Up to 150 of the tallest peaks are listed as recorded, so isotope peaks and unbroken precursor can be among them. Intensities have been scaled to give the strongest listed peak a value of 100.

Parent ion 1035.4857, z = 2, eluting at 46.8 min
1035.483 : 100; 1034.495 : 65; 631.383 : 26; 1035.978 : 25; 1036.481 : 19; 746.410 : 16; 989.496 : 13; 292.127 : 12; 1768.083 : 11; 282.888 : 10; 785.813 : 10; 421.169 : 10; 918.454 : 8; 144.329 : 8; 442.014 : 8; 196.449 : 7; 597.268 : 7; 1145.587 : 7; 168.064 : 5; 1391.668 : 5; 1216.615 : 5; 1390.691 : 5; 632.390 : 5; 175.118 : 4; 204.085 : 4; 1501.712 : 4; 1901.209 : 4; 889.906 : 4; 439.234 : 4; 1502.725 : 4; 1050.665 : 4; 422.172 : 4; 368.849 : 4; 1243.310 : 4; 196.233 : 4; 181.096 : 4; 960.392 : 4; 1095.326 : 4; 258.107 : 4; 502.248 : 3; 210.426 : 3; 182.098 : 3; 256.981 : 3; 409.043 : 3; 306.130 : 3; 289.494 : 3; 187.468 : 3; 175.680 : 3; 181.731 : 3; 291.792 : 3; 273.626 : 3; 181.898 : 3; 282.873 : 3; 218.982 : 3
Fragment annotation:
| m/z | ion |
|---|---|
| 258.11 | int QE |
| 292.13 | b2 |
| 421.17 | b3 |
| 422.17 | b3 isotope |
| 631.38 | y5 |
| 632.39 | y5 isotope |
| 746.41 | y6 |
| 889.91 | y17^2 |
| 918.45 | y8 |
| 989.50 | y9 |
| 1145.59 | y11 |
| 1216.62 | y12 |
| 1390.69 | y14 |
| 1501.71 | y15-NH3 |
| 1502.73 | y15-NH3 isotope |
Putative IDs: {"YQEMQSSAGVAGDDLRNTK": "high, 99%"}
Calculated monoisotopic mass: 2068.9484 Da | Precursor error: +4.1 ppm | Protein match: Keratin 5 (LOC115584555, A0A671UA90) | Species: Sparus aurata | Residues whose order the peaks leave open: Y1-Q2, M4-Q5, G9-V10, G12-D13, L15-K19

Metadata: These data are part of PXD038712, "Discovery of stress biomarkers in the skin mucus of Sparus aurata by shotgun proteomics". The biological material was derived from Sparus aurata. Sample details: material: skin mucus; treatment: hypoxia. Digestion enzyme: trypsin. Spectra from Q Exactive.